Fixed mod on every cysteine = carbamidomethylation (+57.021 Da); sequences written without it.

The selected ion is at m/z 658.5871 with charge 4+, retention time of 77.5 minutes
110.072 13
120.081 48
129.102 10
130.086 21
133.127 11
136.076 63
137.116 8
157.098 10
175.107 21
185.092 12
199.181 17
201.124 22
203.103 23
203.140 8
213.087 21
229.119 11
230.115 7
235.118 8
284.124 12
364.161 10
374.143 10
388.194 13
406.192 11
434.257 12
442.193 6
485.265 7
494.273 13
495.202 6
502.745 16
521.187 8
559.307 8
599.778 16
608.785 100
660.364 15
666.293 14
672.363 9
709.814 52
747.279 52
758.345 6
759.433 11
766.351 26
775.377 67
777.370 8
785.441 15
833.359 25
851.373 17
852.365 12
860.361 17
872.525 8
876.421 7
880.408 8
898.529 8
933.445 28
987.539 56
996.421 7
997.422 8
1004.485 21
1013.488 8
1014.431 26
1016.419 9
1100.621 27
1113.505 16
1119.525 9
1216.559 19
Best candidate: TTLDKSLLDIISDPDAGTPEDKMR (confidence 99%)
Mods: none
Elemental formula: C111H187N29O42S
Cleavages seen: 15 of 23
Protein match: Sec1 family domain-containing protein 1 (SCFD1, Q8WVM8)
Protein positions: 432-455
Organism: Homo sapiens
Precursor neutral mass: 2630.319 Da
Stretches of unproven order: L3-K5, S6-L7, P19-D21, K22-R24
Fragment matches: a2 175.107; b2-H2O 185.092; SL internal 201.124; b2 203.103; DP internal 213.087; LD internal 229.119; AGT internal 230.115; PDA internal 284.124; y6++ 388.194; y11+++ 406.192; y3 434.257; PDAGT internal 442.193; b9-H2O++ 485.265; b9++ 494.273; y9++ 502.745; b5 559.307; y11-H2O++ 599.778; y11++ 608.785; y12++ 666.293; y13++ 709.814; y6-NH3 758.345; b7 759.433; y14++ 766.351; y6 775.377; b8 872.525; y7 876.421; y16++ 880.408; y8 933.445; b9 987.539; y9 1004.485; b10 1100.621; y10 1119.525; y11 1216.559

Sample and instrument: This one is from Homo sapiens. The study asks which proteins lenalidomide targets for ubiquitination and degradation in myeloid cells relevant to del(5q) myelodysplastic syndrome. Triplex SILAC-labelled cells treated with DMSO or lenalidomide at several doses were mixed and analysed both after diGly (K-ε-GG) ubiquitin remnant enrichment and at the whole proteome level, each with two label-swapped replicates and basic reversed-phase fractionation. Recorded for this sample: extract: whole proteome; method: triplex SILAC (light/medium/heavy), basic reversed-phase fractionation, Q Exactive; silac mix: light DMSO, medium lenalidomide 1 uM, heavy lenalidomide 10 uM; fraction: 10. Digestion enzyme: trypsin. The method of fragmentation was HCD.